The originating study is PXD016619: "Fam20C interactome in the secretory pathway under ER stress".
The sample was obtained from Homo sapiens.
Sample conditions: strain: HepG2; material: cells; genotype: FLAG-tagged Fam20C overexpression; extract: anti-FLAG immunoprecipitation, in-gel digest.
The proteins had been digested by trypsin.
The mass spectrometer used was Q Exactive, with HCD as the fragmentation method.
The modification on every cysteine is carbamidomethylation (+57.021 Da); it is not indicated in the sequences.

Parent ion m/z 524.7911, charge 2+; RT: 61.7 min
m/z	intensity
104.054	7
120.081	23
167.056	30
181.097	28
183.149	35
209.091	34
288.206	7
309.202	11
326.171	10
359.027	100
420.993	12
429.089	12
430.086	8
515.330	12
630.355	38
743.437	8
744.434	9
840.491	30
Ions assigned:
- 288.206: y2 +IR
- 515.330: y4 +NI
- 630.355: y5 +D
- 743.437: y6 +I
- 840.491: y7 +P
- 209.091: b2 +(-17.03)-QP
- 181.097: a2
- 326.171: int(PID)
Assignment: (-17.03)-QPPIDNIIR
P(correct): 0.99
Lower-ranked matches: none
Calculated mass: 1047.5713 Da
Mass error: -3.5 ppm
Share of listed intensity explained: 40%
Bonds covered: 5 of 8
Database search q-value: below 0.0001
Protein match: Importin subunit alpha-1 (KPNA2, P52292)
Organism: Homo sapiens
Precursor neutral mass: 1047.568 Da